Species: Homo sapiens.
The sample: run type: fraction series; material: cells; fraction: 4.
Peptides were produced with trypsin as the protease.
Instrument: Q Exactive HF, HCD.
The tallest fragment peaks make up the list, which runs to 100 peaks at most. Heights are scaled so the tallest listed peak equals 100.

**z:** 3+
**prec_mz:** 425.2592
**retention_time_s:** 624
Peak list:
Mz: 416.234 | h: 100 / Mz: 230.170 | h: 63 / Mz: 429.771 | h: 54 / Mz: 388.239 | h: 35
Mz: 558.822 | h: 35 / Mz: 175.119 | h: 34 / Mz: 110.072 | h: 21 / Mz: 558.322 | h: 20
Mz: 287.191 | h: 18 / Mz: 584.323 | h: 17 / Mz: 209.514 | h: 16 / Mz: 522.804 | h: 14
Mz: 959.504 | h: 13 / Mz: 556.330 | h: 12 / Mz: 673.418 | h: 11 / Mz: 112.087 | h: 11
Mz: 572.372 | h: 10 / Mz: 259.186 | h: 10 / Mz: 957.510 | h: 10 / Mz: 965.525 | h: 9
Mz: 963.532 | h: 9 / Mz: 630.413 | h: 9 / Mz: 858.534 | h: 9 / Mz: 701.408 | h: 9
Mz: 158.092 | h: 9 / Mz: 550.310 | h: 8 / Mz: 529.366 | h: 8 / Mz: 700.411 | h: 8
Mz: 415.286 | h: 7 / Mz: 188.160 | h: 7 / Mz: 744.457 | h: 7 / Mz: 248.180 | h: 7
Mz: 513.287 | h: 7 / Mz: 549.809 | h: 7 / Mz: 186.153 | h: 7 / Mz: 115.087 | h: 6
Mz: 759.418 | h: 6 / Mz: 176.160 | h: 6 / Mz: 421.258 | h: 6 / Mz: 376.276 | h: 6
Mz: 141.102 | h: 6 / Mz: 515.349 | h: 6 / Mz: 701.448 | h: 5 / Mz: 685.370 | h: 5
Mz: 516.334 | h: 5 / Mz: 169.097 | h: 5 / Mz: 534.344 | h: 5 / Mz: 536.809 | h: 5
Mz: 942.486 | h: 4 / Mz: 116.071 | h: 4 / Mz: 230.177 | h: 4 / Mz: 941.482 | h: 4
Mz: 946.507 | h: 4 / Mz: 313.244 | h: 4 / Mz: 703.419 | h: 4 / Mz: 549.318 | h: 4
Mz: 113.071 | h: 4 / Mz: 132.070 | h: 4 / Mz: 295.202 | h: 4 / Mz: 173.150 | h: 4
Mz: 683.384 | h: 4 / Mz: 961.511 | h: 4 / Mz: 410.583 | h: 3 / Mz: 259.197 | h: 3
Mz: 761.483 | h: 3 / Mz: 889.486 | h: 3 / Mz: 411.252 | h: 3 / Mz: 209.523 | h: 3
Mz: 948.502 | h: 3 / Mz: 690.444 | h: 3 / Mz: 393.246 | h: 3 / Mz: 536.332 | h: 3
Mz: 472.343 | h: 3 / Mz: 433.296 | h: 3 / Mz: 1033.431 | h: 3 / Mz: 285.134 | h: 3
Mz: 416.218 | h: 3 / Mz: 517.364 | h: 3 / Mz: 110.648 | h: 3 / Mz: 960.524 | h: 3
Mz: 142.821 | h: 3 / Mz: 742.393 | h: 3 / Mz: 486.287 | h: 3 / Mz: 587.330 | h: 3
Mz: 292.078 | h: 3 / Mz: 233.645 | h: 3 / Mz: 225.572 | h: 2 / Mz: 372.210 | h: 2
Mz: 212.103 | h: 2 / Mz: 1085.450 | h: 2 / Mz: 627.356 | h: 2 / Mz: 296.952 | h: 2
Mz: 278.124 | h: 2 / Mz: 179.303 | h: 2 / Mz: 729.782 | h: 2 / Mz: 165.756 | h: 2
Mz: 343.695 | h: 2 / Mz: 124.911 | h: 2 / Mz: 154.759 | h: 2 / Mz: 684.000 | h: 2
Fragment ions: 175.119 [y1+ +R] | 295.202 [y3++ +GK[TMT6plex]] | 690.444 [y4+ +T] | 761.483 [y5+ +A] | 858.534 [y6+ +P] | 429.771 [y6++] | 287.191 [b1+ +[TMT6plex]-G] | 416.234 [b2+ +E] | 513.287 [b3+ +P] | 584.323 [b4+ +A] | 685.370 [b5+ +T] | 742.393 [b6+ +G] | 158.092 [y1-NH3+] | 515.349 [y2-NH3+] | 572.372 [y3-NH3+] | 673.418 [y4-NH3+] | 744.457 [y5-NH3+] | 421.258 [y6-NH3++] | 259.197 [a1+] | 388.239 [a2+] | 556.330 [a4+] | 516.334 [internal TGK[TMT6plex]] | 112.087 [immonium R-NH3] | 230.170 [intact tag]
Interpretation: [TMT6plex]-GEPATGK[TMT6plex]R
Conf.: high, 99%
Mods: a TMT 6/10/11-plex tag on the N-terminus and a TMT 6/10/11-plex tag on K7 | Formula: C49[13C]8H98N14[15N]2O16 | Calculated monoisotopic mass: 1272.7556 Da | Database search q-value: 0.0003 | Protein's organism: Homo sapiens | Neutral mass: 1272.756 Da